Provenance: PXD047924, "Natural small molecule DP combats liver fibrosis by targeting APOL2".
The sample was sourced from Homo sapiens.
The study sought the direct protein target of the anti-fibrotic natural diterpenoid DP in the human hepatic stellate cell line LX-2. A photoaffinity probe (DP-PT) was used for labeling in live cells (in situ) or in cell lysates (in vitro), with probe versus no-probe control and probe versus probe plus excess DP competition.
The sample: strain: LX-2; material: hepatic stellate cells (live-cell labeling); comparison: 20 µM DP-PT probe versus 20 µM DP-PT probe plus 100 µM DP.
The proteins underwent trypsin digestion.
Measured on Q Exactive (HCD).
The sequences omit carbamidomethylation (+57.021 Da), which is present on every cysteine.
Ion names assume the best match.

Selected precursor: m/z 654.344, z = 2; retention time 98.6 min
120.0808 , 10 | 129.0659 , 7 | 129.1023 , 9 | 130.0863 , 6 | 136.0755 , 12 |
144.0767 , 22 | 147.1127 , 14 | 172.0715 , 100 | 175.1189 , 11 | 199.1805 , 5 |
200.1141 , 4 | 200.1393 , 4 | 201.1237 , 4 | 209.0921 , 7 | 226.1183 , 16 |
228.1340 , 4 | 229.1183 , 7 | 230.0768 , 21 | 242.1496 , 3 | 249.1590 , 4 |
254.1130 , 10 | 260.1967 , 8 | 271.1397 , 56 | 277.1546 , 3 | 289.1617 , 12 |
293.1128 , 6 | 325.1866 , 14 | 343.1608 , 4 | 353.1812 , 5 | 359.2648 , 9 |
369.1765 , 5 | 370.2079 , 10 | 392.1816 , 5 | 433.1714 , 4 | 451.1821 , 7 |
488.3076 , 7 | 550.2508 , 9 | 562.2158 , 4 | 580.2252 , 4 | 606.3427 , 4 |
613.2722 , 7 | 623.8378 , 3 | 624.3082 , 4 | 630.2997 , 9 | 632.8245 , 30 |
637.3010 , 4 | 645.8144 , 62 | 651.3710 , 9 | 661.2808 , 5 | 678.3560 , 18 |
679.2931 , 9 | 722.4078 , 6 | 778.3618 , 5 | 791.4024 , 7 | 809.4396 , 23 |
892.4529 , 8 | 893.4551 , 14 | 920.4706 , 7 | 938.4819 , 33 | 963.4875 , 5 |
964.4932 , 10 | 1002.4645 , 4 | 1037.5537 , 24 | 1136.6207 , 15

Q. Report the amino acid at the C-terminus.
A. Lysine (K).

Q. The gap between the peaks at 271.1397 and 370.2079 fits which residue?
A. It works out to 99.0682, which fits valine (V) (residue mass 99.0684).

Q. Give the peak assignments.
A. 147.11 is y1, 260.20 is y2, 359.26 is y3, 488.31 is y4, 651.37 is y5, 722.41 is y6, 809.44 is y7, 938.48 is y8, 1037.55 is y9, 1136.62 is y10, 172.07 is b1, 271.14 is b2, 370.21 is b3, 129.10 is y1-H2O, 130.09 is y1-NH3, 920.47 is y8-H2O, 254.11 is b2-NH3, 353.18 is b3-NH3, 144.08 is a1, 201.12 is internal VE-CO, 229.12 is internal VE, 293.11 is internal YE, 392.18 is internal YEV, 451.18 is internal ESAY, 136.08 is imm. Y

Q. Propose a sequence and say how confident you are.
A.
1) [+43.0058]-QVVESAYEVIK: 85%

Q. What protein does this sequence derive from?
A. L-lactate dehydrogenase A chain (LDHA, P00338), residues 233 to 243.